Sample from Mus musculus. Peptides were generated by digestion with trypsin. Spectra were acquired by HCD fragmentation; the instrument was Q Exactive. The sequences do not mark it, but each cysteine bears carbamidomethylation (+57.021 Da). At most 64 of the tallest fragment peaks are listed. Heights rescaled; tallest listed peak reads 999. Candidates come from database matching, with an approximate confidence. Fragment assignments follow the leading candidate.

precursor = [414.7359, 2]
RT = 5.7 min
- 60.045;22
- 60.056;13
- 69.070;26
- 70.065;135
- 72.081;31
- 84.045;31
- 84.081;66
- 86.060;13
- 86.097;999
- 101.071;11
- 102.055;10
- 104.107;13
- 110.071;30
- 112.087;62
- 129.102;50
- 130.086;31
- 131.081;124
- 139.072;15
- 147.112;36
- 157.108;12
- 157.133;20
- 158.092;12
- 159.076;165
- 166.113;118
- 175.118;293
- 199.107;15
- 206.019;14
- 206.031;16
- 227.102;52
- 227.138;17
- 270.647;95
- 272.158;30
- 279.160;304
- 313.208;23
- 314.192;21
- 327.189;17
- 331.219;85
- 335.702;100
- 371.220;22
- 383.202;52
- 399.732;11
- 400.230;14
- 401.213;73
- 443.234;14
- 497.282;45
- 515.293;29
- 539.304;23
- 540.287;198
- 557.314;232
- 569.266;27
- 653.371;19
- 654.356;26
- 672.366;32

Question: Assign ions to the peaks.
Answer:
175.118	y1
331.219	y2
557.314	y4
279.160	y4++
335.702	y5++
371.220	y6++
159.076	b2
272.158	b3
654.356	b6
157.108	y1-H2O
158.092	y1-NH3
313.208	y2-H2O
314.192	y2-NH3
443.234	y3-NH3
539.304	y4-H2O
540.287	y4-NH3
270.647	y4-NH3++
653.371	y5-NH3
327.189	y5-NH3++
60.045	a1
131.081	a2
199.107	int. PE-CO
227.102	int. PE
383.202	int. PER
70.065	imm(P)
84.045	imm(E-H2O)
86.097	imm(L/I)
102.055	imm(E)
112.087	imm(R-NH3)

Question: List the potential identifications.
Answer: SAIPERR, 99%

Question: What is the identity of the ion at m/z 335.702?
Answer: That peak, m/z 335.702, is y5++: the last 5 residues (IPERR), charge 2+.

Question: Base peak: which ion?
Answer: Peak m/z 86.097 -> imm(L/I): the immonium ion of leucine or isoleucine.